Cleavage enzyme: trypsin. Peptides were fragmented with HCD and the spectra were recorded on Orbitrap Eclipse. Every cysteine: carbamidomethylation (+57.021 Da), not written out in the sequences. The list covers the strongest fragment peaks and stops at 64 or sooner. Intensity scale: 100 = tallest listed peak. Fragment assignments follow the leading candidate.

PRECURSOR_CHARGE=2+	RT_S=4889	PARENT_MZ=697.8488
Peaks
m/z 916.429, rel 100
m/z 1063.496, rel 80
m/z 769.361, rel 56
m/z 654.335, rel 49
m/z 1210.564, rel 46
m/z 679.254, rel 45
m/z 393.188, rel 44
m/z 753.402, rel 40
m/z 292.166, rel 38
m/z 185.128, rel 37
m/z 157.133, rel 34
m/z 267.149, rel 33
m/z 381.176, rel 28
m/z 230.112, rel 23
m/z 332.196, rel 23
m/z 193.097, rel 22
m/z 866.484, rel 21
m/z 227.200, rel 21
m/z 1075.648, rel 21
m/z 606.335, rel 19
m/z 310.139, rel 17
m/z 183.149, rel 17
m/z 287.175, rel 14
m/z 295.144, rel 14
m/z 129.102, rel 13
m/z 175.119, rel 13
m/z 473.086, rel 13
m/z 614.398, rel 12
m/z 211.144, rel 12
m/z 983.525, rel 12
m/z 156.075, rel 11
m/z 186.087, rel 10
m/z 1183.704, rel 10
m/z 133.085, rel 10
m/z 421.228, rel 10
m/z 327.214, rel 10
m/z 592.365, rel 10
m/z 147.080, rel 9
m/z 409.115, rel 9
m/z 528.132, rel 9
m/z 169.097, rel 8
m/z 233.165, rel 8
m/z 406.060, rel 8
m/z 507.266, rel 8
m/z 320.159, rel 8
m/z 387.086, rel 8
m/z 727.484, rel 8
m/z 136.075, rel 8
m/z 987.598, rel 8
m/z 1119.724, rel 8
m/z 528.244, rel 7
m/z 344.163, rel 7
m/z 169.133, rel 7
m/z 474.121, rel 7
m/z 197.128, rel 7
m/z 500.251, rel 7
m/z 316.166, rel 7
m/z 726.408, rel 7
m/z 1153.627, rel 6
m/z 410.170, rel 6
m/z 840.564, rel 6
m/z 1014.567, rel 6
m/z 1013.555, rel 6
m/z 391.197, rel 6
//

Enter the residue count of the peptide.
The peptide is 11 residues long.

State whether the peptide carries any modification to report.
None.

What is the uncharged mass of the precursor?
Subtract 1.00728 from the m/z and multiply the result by 2: 1393.683 Da.

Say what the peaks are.
175.119	y1+ +R
507.266	y4+ +QFG
654.335	y5+ +F
769.361	y6+ +D
916.429	y7+ +F
1063.496	y8+ +F
1210.564	y9+ +F
185.128	b2+ +AL
332.196	b3+ +F
157.133	a2+
410.170	FFD internal

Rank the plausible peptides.
ALFFFDFQFGR
Probability: 0.99

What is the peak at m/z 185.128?
That's b2+ at m/z 185.128, in other words the first 2 residues (AL), charge 1+.

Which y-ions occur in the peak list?
y1, y4, y5, y6, y7, y8 and y9.